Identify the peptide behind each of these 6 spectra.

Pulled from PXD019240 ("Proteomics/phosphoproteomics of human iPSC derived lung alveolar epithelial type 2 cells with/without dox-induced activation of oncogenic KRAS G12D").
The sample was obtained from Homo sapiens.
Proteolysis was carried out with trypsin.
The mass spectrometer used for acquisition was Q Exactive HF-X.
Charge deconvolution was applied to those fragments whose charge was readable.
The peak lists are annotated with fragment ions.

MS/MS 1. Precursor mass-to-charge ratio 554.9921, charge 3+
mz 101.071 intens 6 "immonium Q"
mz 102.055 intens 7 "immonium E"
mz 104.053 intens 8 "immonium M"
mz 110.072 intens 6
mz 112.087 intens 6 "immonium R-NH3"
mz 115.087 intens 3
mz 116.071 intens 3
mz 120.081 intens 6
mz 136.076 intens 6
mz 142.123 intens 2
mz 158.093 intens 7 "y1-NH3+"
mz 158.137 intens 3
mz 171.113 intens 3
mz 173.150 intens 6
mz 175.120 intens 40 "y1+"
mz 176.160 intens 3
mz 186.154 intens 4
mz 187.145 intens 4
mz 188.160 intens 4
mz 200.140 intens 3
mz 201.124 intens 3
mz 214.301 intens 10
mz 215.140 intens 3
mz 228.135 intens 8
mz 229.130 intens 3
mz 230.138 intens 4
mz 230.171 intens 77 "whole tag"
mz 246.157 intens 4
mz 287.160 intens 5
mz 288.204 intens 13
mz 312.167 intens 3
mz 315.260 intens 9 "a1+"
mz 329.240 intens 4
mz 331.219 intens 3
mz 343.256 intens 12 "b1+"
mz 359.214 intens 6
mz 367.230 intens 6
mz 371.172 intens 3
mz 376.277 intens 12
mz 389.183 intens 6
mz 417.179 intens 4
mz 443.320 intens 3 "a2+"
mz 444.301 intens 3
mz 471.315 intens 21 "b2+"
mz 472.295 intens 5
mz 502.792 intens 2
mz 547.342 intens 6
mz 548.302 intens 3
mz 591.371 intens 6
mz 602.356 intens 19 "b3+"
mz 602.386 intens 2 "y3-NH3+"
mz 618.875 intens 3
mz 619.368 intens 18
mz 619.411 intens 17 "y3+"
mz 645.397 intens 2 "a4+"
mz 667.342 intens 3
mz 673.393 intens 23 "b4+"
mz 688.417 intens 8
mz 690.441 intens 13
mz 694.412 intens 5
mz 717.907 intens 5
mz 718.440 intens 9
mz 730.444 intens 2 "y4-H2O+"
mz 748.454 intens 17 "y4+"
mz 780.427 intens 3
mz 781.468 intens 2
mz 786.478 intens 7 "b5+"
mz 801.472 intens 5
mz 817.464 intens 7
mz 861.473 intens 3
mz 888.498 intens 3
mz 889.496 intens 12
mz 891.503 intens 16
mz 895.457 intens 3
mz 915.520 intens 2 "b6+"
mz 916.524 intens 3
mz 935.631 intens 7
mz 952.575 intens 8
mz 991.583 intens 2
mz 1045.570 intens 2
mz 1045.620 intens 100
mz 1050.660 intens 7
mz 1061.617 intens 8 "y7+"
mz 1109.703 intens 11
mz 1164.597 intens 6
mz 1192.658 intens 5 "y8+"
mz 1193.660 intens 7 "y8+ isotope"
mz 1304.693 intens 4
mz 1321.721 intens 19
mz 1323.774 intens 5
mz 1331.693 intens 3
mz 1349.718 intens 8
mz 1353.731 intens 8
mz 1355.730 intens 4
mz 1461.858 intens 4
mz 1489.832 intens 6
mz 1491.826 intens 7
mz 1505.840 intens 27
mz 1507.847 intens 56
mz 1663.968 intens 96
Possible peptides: {"[TMT6plex]-LQMAIEESK[TMT6plex]R": "high, 99%"}
Chemical formula: C66[13C]8H129N17[15N]2O21S; Calculated mass: 1661.9540 Da; Share of listed intensity explained: 31%; Bond coverage: 8 of 9; Order not shown by the fragments: S8-K9

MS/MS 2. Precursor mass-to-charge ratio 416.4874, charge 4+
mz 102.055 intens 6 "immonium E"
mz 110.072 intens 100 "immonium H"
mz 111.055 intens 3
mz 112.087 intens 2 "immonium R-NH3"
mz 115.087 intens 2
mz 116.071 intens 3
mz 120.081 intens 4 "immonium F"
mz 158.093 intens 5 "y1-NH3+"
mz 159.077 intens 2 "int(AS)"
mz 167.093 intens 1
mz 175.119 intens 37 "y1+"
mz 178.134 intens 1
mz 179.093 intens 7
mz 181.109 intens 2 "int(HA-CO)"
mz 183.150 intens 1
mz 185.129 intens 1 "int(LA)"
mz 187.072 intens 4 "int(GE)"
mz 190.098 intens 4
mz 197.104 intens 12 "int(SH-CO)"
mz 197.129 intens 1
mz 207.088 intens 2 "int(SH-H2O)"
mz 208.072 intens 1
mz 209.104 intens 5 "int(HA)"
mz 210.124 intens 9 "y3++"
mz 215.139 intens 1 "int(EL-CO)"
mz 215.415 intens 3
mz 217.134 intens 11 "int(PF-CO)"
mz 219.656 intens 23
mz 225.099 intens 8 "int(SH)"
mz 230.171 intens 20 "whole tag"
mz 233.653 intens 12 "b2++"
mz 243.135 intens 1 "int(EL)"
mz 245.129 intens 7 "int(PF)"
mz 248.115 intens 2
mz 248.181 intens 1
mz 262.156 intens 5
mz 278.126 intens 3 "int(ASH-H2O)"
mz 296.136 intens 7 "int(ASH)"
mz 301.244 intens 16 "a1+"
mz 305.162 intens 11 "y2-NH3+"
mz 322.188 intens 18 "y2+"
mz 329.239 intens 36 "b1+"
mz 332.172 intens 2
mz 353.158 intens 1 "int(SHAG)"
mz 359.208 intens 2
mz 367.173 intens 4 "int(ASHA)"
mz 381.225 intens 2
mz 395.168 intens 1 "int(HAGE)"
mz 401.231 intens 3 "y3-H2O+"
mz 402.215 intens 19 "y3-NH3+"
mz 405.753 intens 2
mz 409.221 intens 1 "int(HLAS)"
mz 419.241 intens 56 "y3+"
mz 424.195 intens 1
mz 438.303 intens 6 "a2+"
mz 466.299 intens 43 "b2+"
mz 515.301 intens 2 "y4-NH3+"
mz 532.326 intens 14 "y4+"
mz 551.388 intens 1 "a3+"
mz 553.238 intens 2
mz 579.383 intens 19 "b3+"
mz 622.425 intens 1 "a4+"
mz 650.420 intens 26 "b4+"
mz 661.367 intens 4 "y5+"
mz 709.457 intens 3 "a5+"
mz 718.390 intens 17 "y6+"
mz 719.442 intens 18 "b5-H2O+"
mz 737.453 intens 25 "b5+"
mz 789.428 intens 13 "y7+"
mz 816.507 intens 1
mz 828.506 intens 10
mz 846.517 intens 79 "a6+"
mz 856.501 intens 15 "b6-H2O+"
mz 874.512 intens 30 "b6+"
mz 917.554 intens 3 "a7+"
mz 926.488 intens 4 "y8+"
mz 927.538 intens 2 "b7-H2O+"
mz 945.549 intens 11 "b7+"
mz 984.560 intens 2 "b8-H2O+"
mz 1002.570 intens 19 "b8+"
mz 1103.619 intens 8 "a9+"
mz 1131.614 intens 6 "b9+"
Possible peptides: {"[TMT6plex]-VHLASHAGELPFR": "high, 99%"}
Chemical formula: C73[13C]4H120N21[15N]O19; Calculated mass: 1661.9205 Da; Share of listed intensity explained: 91%; Bond coverage: 12 of 12; Order not shown by the fragments: none

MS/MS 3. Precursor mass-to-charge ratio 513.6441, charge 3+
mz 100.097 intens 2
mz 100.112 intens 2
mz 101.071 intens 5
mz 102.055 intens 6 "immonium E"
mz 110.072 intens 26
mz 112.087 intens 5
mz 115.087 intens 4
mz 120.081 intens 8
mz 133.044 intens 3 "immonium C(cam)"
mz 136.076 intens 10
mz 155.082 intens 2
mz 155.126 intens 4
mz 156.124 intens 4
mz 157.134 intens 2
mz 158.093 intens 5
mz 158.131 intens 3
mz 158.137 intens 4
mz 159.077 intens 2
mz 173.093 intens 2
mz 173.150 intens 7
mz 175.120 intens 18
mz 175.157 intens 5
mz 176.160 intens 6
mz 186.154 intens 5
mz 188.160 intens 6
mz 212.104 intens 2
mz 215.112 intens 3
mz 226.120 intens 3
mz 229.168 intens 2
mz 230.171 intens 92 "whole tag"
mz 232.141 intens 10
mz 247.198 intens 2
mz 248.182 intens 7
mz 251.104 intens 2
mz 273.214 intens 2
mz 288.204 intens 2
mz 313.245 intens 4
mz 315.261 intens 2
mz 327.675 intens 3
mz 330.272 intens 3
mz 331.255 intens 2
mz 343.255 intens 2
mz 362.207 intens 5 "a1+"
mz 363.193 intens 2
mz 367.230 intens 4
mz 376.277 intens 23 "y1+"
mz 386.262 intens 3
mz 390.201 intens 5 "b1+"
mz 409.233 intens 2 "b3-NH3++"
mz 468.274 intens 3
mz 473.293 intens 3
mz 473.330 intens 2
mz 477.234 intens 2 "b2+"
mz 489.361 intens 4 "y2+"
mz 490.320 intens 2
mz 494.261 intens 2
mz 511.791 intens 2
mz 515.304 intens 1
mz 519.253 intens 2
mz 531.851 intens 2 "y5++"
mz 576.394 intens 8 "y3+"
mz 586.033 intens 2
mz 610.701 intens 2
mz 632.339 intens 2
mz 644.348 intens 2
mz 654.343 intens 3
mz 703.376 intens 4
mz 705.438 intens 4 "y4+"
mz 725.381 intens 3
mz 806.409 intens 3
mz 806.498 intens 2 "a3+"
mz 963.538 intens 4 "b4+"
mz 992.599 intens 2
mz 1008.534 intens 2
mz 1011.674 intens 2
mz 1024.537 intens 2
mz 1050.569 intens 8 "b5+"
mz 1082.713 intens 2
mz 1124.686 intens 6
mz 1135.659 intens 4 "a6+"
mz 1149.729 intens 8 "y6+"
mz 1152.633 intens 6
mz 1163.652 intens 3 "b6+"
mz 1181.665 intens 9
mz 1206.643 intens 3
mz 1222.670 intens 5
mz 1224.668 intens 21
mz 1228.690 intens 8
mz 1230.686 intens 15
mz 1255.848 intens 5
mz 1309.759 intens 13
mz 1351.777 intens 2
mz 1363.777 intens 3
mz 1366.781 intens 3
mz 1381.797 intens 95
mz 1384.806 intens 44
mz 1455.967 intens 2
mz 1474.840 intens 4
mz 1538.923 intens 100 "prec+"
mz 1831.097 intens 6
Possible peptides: {"[TMT6plex]-C[Carbamidomethyl]SK[TMT6plex]ESLK[TMT6plex]": "fairly high, 90%"}
Chemical formula: C58[13C]12H122N13[15N]3O19S; Calculated mass: 1537.9106 Da; Share of listed intensity explained: 37%; Bond coverage: 6 of 6; Order not shown by the fragments: none

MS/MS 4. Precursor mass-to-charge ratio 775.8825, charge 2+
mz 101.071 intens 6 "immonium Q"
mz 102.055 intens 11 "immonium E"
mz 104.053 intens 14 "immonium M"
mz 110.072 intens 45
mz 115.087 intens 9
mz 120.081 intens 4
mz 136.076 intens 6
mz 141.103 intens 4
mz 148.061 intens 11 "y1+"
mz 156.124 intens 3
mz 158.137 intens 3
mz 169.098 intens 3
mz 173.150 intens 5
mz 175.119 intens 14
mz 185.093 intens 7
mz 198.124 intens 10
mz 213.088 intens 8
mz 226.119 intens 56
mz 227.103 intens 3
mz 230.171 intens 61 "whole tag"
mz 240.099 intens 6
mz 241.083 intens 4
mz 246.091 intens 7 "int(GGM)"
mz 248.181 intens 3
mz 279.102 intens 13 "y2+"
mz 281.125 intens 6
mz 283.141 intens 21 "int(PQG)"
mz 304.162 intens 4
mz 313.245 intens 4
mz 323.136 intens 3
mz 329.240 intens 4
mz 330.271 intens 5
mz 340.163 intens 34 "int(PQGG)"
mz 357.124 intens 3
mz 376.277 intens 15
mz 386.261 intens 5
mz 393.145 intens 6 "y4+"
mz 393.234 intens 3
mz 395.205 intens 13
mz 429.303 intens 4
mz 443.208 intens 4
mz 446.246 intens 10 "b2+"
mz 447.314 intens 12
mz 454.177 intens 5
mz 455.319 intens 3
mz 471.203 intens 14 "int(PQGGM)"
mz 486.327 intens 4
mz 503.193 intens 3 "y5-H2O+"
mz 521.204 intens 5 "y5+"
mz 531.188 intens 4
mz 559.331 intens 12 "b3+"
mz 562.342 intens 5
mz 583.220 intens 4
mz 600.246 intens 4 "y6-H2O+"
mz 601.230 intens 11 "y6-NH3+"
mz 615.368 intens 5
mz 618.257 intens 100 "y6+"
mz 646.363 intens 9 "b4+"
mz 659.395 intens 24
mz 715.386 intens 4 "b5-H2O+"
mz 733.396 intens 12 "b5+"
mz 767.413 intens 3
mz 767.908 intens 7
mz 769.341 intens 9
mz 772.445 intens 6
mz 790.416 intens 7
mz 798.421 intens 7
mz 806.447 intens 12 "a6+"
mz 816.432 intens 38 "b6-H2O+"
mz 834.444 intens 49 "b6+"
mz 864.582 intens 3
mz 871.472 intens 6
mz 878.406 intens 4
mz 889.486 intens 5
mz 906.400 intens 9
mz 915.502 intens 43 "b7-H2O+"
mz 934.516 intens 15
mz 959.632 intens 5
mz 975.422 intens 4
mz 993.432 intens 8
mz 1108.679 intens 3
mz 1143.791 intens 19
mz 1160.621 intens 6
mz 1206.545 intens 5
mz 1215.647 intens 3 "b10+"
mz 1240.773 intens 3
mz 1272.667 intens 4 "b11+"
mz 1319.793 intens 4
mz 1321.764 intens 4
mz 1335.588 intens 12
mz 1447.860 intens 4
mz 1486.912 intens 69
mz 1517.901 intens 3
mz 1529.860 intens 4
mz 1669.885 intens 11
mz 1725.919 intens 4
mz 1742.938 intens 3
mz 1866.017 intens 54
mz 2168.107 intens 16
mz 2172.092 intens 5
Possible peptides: {"[TMT6plex]-SEISSTVPQGGME": "high, 99%"}
Chemical formula: C61[13C]4H108N15[15N]O25S; Calculated mass: 1549.7497 Da; Share of listed intensity explained: 44%; Bond coverage: 11 of 12; Order not shown by the fragments: S1-E2

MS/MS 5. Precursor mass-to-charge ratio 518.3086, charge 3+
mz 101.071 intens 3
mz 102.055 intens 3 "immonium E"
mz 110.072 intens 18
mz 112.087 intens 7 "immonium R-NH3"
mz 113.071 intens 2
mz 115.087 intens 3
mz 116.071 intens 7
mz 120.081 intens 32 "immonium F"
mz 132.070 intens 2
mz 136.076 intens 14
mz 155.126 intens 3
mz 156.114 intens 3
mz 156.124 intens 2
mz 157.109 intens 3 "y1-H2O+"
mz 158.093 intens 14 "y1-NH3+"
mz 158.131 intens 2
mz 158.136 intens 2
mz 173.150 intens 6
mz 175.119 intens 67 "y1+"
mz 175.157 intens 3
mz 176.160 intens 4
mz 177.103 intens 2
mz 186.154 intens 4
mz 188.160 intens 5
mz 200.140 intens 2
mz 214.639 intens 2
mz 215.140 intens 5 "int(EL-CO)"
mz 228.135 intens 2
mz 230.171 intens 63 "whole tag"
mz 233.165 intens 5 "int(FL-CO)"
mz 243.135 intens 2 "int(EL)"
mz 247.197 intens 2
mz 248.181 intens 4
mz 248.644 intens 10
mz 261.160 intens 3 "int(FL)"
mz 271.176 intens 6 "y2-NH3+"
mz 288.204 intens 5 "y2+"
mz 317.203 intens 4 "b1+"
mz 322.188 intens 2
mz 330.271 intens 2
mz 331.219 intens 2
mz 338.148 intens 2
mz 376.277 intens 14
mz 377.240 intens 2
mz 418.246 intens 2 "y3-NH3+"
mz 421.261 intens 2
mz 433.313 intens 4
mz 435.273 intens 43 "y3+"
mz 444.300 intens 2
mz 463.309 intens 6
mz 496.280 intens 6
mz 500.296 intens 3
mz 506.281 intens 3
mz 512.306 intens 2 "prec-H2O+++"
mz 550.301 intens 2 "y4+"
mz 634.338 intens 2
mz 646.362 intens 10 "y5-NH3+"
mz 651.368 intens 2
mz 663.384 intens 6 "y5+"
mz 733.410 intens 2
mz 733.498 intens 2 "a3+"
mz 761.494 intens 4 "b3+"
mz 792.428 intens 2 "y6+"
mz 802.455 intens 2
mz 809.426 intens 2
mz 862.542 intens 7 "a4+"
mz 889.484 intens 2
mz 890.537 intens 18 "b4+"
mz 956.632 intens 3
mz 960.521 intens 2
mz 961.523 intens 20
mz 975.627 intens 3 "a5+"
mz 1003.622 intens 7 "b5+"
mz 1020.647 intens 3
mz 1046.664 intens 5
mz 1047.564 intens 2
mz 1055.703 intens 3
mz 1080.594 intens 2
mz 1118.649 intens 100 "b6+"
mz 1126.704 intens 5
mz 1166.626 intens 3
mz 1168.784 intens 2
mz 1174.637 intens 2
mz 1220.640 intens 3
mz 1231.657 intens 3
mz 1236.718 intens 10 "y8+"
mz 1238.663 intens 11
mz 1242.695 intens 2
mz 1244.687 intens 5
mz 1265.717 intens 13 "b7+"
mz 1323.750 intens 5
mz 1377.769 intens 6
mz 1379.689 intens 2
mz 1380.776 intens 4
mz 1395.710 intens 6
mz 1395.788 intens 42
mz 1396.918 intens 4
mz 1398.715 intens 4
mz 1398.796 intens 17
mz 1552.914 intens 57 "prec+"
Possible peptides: {"[TMT6plex]-SSK[TMT6plex]ELDFLR": "high, 99%"}
Chemical formula: C64[13C]8H119N15[15N]2O20; Calculated mass: 1551.9026 Da; Share of listed intensity explained: 60%; Bond coverage: 7 of 8; Order not shown by the fragments: S2-K3

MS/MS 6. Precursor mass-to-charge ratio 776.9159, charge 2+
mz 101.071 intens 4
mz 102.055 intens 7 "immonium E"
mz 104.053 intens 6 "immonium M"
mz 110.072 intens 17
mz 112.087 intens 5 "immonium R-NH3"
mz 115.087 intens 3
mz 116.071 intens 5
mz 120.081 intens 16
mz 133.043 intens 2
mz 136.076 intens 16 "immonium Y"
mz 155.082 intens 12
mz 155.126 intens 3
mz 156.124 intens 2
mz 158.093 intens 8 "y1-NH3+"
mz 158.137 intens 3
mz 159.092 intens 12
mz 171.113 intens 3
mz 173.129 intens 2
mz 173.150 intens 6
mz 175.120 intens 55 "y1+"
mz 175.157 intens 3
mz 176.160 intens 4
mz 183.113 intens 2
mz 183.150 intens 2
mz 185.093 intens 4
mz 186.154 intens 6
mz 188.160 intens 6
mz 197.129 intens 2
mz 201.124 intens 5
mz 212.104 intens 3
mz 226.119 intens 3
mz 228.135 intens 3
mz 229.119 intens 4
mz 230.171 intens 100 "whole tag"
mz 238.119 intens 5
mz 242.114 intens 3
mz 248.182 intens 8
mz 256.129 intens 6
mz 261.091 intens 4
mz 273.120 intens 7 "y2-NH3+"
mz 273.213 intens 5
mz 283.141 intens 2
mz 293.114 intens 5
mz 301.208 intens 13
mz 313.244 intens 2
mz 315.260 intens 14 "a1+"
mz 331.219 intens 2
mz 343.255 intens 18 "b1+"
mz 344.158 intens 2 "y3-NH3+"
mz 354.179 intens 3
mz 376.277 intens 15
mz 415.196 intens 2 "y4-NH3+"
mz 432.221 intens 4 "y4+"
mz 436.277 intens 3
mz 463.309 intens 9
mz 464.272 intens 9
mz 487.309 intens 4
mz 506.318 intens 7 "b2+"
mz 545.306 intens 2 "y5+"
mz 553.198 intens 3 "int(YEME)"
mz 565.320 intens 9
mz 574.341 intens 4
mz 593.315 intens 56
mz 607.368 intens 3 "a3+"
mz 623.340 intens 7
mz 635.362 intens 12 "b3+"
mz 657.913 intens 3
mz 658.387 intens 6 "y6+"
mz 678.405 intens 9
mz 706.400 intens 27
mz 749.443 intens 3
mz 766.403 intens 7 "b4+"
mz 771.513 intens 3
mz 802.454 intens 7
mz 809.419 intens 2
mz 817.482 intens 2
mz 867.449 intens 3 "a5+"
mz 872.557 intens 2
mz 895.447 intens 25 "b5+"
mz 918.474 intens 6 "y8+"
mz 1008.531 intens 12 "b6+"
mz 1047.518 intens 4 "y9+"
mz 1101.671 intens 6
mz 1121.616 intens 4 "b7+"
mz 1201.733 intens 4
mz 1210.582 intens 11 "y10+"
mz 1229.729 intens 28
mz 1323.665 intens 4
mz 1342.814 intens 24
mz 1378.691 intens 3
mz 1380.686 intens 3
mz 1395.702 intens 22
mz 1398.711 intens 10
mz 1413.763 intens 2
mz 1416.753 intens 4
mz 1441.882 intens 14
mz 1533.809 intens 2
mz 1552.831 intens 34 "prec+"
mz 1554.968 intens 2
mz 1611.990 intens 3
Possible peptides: {"[TMT6plex]-LYEMEILAADR": "high, 99%"}
Chemical formula: C66[13C]4H114N15[15N]O21S; Calculated mass: 1551.8170 Da; Share of listed intensity explained: 43%; Bond coverage: 8 of 10; Order not shown by the fragments: A8-D10